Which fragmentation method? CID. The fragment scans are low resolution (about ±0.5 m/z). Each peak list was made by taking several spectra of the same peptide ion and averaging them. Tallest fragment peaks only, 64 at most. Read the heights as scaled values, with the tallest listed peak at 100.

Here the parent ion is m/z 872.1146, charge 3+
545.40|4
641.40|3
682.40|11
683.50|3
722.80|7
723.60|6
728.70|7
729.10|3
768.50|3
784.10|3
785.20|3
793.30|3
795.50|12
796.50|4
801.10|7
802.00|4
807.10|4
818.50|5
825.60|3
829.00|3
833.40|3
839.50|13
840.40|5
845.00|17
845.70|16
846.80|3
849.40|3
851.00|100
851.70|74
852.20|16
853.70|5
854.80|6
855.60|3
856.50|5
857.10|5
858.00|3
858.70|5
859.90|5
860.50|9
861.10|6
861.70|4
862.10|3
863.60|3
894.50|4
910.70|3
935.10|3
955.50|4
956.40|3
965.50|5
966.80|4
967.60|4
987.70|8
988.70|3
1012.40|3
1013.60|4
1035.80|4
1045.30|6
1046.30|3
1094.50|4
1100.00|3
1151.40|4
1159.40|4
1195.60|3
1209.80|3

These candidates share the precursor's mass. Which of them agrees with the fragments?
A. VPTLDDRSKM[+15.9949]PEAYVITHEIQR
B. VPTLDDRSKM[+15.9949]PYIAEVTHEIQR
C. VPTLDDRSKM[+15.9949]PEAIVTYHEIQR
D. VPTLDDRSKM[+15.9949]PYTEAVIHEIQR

Option D.

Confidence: very strong, 99%
Peak identities:
| m/z | ion |
|---|---|
| 545.40 | y4+ |
| 641.40 | b6+ |
| 682.40 | y5+ |
| 683.50 | y5+ isotope |
| 795.50 | y6+ |
| 796.50 | y6+ isotope |
| 839.50 | y21+++ |
| 894.50 | y7+ |
| 965.50 | y8+ |
| 987.70 | y16++ |
| 1195.60 | y10+ |